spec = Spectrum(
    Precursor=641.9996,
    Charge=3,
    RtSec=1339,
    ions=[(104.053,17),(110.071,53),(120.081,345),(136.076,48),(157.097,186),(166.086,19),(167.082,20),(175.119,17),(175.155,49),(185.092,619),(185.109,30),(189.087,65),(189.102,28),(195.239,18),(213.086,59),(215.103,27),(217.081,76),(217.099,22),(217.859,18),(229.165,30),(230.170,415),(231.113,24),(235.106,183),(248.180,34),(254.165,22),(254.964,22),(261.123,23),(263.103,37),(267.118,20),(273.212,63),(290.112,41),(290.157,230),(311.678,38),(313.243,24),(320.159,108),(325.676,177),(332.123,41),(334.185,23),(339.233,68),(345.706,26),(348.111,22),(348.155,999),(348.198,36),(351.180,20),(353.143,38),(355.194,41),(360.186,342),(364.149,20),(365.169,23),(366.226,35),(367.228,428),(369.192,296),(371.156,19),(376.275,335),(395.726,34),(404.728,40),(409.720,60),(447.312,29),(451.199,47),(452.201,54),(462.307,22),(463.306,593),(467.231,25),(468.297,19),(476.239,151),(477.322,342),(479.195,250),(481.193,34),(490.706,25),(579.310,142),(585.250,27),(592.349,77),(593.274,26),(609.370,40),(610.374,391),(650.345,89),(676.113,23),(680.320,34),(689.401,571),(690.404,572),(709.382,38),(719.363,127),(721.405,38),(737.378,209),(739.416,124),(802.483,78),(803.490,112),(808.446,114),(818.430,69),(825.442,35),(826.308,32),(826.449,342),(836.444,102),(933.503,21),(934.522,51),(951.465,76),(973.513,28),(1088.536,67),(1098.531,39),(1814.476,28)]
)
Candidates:
  [TMT6plex]-HPDASVN[Deamidated]FSEFSK[TMT6plex], probability 0.99
Modifications: a TMT 6/10/11-plex tag on the N-terminus, deamidation on N7 and a TMT 6/10/11-plex tag on K13
Explained intensity: 58%
Bond coverage: 11 of 12
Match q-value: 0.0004
Organism: Gallus gallus
Observed mass: 1922.977 Da
Peak labels: 110.071 = imm(H), 120.081 = imm(F), 185.092 = int(PD-28), 189.087 = int(SE-28), 213.086 = int(PD), 215.103 = int(VN[Deamidated]), 217.081 = int(SE), 230.170 = cleaved tag, 235.106 = int(FS), 263.103 = int(N[Deamidated]F), 290.157 = b3^2, 325.676 = b4^2, 339.233 = a1, 360.186 = b5-18^2, 364.149 = int(FSE), 367.228 = b1, 369.192 = b5^2, 371.156 = int(PDAS), 376.275 = y1, 409.720 = b6-18^2, 463.306 = y2, 467.231 = b7-18^2, 476.239 = b7^2, 579.310 = b3, 585.250 = int(PDASVN[Deamidated]), 610.374 = y3, 650.345 = b4, 709.382 = a5, 719.363 = b5-18, 721.405 = y4-18, 737.378 = b5, 739.416 = y4, 808.446 = a6, 818.430 = b6-18, 826.449 = y5, 836.444 = b6, 951.465 = b7, 973.513 = y6, 1088.536 = y7, 1098.531 = b8

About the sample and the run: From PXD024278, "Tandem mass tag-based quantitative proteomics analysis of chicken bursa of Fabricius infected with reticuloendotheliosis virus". Sample: Gallus gallus. Conditions of this sample: strain: specific-pathogen-free chicken; material: bursa of Fabricius; fraction: 8. The protease here was trypsin. MS/MS on Q Exactive Plus, fragmentation by HCD.